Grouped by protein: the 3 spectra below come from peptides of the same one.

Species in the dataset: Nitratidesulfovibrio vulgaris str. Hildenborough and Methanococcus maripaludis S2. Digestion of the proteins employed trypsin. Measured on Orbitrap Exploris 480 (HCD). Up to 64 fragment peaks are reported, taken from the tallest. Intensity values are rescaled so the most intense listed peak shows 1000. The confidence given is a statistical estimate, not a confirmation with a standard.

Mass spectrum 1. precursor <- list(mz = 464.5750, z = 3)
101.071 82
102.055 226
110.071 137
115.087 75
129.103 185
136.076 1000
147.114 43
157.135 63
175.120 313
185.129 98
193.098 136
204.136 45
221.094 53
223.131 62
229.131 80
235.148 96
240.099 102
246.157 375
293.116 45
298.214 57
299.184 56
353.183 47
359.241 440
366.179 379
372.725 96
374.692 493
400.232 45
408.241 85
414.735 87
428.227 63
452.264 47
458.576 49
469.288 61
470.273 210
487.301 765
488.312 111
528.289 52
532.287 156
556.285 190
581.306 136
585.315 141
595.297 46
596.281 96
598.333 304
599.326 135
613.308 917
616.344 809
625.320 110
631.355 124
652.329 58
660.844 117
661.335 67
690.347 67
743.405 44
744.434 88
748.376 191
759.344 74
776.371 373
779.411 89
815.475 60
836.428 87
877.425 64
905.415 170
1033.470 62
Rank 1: AAREQGYEQIAR [99%]
Identified fragments: 101.071 (immonium Q), 102.055 (immonium E), 115.087 (a2), 136.076 (immonium Y), 175.120 (y1), 193.098 (int(GY-CO)), 221.094 (int(GY)), 229.131 (y2-NH3), 246.157 (y2), 293.116 (int(YE)), 299.184 (b3), 359.241 (y3), 400.232 (a4), 428.227 (b4), 469.288 (y4-H2O), 470.273 (y4-NH3), 487.301 (y4), 528.289 (a5), 556.285 (b5), 585.315 (a6), 595.297 (b6-H2O), 596.281 (b6-NH3), 598.333 (y5-H2O), 613.308 (b6), 616.344 (y5), 625.320 (y10++), 652.329 (y11-NH3++), 660.844 (y11++), 748.376 (a7), 759.344 (b7-NH3), 776.371 (b7), 779.411 (y6), 836.428 (y7), 877.425 (a8), 905.415 (b8), 1033.470 (b9)
Probably mixed in: IALVGDKGR [z=2] - 185.129 (b2), 298.214 (b3), 532.287 (y5), 631.355 (y6), 815.475 (y8)

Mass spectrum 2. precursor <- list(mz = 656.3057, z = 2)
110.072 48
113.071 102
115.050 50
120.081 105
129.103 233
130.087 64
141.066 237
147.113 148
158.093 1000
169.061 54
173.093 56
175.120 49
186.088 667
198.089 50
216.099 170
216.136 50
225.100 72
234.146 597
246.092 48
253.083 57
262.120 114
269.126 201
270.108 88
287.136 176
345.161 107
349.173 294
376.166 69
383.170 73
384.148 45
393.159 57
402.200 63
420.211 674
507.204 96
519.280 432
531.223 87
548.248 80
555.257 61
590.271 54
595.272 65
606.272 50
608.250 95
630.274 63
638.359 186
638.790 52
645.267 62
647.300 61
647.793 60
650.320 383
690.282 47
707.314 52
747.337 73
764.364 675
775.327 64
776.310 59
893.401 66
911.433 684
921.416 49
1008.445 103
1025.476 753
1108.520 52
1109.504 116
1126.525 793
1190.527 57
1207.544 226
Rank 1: NATNFNMVADSK [99%]
Identified fragments: 120.081 (immonium F), 129.103 (y1-H2O), 130.087 (y1-NH3), 147.113 (y1), 158.093 (a2), 169.061 (b2-NH3), 173.093 (int(AT)), 186.088 (b2), 198.089 (int(TN-H2O)), 216.099 (int(TN)), 216.136 (y2-H2O), 234.146 (y2), 246.092 (int(NM)), 262.120 (int(NF)), 269.126 (b3-H2O), 270.108 (b3-NH3), 287.136 (b3), 345.161 (int(NMV)), 349.173 (y3), 376.166 (int(NFN)), 383.170 (b4-H2O), 393.159 (int(FNM)), 402.200 (y4-H2O), 420.211 (y4), 507.204 (int(NFNM)), 519.280 (y5), 531.223 (b5-NH3), 548.248 (b5), 555.257 (y10-NH3++), 645.267 (b6-NH3), 647.300 (precursor-H2O++), 647.793 (precursor-NH3++), 650.320 (y6), 747.337 (y7-NH3), 764.364 (y7), 775.327 (b7-H2O), 776.310 (b7-NH3), 911.433 (y8), 1008.445 (y9-NH3), 1025.476 (y9), 1108.520 (y10-H2O), 1109.504 (y10-NH3), 1126.525 (y10)

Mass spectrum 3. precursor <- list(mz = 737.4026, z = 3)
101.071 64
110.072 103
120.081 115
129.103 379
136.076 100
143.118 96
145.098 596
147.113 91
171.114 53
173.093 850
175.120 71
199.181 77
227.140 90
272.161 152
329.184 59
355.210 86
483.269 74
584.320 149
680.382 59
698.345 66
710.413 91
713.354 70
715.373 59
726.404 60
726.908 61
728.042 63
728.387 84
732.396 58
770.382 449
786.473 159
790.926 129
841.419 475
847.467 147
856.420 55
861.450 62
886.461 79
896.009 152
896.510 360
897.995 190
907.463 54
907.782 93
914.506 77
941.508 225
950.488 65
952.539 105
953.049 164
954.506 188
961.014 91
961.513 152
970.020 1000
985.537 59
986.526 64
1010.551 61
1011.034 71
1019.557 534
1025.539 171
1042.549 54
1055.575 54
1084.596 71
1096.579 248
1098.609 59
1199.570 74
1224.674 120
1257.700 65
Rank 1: TAVGSTLENLKAAIAGETGAHAK [99%]
Identified fragments: 110.072 (immonium H), 129.103 (y1-H2O), 143.118 (int(AV-CO)), 145.098 (a2), 147.113 (y1), 171.114 (int(AV)), 173.093 (b2), 272.161 (b3), 329.184 (b4), 355.210 (y3), 483.269 (y5), 584.320 (y6), 713.354 (y7), 726.404 (y15++), 726.908 (y15++ isotope), 770.382 (y8), 790.926 (y16++), 841.419 (y9), 847.467 (y17++), 897.995 (y18++), 941.508 (y19++), 954.506 (y10), 961.014 (y20-H2O++), 961.513 (y20-NH3++), 970.020 (y20++), 986.526 (b10), 1010.551 (y21-H2O++), 1011.034 (y21-NH3++), 1019.557 (y21++), 1025.539 (y11), 1096.579 (y12), 1224.674 (y13)

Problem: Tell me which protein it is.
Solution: Nigerythrin (ngr, P30820, Nitratidesulfovibrio vulgaris).

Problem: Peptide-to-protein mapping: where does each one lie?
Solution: NATNFNMVADSK (12-23), TAVGSTLENLKAAIAGETGAHAK (24-46), AAREQGYEQIAR (53-64).

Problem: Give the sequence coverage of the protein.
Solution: 47 of its 202 residues (23%).